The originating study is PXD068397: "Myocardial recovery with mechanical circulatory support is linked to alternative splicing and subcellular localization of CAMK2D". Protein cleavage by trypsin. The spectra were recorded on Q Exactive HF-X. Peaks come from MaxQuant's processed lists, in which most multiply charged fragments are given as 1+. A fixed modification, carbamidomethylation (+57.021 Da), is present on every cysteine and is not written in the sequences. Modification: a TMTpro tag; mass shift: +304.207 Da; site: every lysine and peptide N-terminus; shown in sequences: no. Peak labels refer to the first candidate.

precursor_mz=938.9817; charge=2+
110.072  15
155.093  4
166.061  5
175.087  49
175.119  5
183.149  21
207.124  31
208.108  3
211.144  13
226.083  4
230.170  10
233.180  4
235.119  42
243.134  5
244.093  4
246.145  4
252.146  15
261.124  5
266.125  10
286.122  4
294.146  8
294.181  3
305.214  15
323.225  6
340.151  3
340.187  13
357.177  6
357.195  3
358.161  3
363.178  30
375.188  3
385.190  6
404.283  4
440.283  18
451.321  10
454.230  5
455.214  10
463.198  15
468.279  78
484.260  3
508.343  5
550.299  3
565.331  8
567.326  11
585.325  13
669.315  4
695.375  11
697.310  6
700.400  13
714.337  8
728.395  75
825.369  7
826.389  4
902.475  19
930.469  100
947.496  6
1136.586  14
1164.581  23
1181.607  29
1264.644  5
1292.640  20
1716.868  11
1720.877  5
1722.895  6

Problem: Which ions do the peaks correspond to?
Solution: 930.469: b4 | 468.279: b1 | 728.395: b3 | 235.119: internal PH | 207.124: internal PH-CO | 363.178: internal PHQ | 1164.581: b6 | 183.149: internal PI-CO | 1292.640: b7 | 902.475: a4 | 440.283: a1 | 463.198: internal PYW[+15.9949] | 305.214: tag ion | 110.072: imm. H | 1136.586: a6 | 211.144: internal PI | 585.325: y5 | 700.400: a3 | 340.187: internal PIE | 695.375: y6-H2O | 266.125: internal HQ | 565.331: b2 | 825.369: internal PYW[+15.9949]PHQ | 357.177: y3-H2O | 697.310: internal PYW[+15.9949]PH | 947.496: y8 | 1264.644: a7 | 243.134: internal IE | 261.124: internal PY | 454.230: internal PIEN | 244.093: internal EN | 226.083: internal EN-H2O | 246.145: y2 | 358.161: y3-NH3 | 375.188: y3

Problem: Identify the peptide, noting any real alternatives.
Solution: YPYW[+15.9949]PHQPIENL
Estimated confidence: fairly confident

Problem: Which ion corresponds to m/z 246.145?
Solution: m/z 246.145 is identified as y2, representing the last 2 residues (NL), charge 1+.